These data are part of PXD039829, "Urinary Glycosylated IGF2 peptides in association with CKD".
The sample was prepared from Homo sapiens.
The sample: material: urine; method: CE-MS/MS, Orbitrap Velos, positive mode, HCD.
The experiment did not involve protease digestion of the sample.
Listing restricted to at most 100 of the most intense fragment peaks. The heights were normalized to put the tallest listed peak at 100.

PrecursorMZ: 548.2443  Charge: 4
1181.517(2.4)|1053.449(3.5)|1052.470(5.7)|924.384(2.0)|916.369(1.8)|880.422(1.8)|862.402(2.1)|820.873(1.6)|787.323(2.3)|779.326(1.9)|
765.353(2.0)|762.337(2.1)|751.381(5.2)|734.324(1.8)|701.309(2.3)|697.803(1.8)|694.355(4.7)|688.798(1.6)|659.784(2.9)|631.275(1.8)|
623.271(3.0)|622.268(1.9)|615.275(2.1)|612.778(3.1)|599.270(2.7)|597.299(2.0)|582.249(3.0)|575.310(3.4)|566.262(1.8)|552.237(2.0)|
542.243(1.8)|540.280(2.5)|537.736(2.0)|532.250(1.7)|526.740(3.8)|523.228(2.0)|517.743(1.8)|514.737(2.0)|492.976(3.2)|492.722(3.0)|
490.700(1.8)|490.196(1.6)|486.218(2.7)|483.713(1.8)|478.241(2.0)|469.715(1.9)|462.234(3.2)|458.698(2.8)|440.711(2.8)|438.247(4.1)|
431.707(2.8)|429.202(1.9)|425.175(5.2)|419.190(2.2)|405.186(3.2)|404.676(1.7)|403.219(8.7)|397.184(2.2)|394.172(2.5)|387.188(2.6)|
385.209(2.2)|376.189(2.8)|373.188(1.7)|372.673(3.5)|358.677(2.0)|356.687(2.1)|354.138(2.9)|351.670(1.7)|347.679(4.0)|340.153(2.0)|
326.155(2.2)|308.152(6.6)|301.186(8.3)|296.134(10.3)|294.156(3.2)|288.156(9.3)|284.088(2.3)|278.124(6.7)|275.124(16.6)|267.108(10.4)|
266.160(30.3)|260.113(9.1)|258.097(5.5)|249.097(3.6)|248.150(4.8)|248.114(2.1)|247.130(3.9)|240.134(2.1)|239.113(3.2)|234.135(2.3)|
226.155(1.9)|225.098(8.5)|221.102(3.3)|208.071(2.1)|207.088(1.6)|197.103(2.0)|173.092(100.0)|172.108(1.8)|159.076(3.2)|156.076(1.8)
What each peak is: y2 +PG 173.092, y3 +K 301.186, y4 +H 438.247, y5 +H 575.310, y5++ 288.156, y6++ +H 356.687, y9++ +GPG 462.234, y12++ +GDE 612.778, b2 +AS 159.076, b3 +H 296.134, b4 +E 425.175, b7++ +KM[Oxidation]H 419.190, b8++ +E 483.713, y10-H2O++ 517.743, b3-H2O 278.124, a4 397.184, int SHE 354.138, int HHK 403.219, int PGHH 429.202, int HHHK 540.280, int PGHHH 566.262, int PGHHHK 694.355
Suggested sequence: ASHEKM[Oxidation]HEGDEGPGHHHKPG
Chance of being right: 98%
PTMs: oxidation on M6; Calculated monoisotopic mass: 2188.9457 Da; Precursor mass error: +1.1 ppm; Explained intensity: 42%; Bond coverage: 11 of 19; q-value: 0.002; Protein: Protein S100-A9 (S100A9, P06702); Location: 89-108; Species: Homo sapiens